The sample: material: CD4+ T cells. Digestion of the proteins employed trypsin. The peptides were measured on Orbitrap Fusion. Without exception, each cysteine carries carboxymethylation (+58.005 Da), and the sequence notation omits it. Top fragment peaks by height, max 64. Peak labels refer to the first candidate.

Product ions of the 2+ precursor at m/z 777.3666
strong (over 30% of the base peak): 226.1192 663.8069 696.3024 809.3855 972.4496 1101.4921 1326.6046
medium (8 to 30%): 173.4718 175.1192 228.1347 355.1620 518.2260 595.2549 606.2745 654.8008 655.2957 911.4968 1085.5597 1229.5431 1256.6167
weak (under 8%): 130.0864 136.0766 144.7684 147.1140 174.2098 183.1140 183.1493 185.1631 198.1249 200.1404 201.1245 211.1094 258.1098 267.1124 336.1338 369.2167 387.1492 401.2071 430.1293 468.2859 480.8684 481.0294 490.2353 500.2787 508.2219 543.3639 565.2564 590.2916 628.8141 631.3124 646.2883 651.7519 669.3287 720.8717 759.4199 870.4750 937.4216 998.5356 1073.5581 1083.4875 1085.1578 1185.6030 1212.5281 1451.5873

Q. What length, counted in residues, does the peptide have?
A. The peptide is 13 residues long.

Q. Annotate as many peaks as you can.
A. y1 +R = 175.1192; y2 +C = 336.1338; y4 +TA = 508.2219; y5 +S = 595.2549; y6 +T = 696.3024; y7 +L = 809.3855; y8 +Y = 972.4496; y9 +E = 1101.4921; y10 +Q = 1229.5431; y11 +P = 1326.6046; y11^2 = 663.8069; b2 +LN = 228.1347; y9-H2O = 1083.4875; y10-NH3 = 1212.5281; y10-H2O^2 = 606.2745; y11-H2O^2 = 654.8008; y11-NH3^2 = 655.2957; b2-NH3 = 211.1094; b5-NH3 = 565.2564; a2 = 200.1404; internal-PQ-CO = 198.1249; internal-PQ = 226.1192; internal-QE = 258.1098; internal-PQE = 355.1620; internal-PQEY = 518.2260; internal-PQEYL = 631.3124; imm(Y) = 136.0766

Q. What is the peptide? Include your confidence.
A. LNPQEYLTSTACR
Estimated confidence: 0.99

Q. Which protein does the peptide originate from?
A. SWI/SNF complex subunit SMARCC1 (Smarcc1, P97496), residues 499 to 511; it is shared, with other genes numbering 1.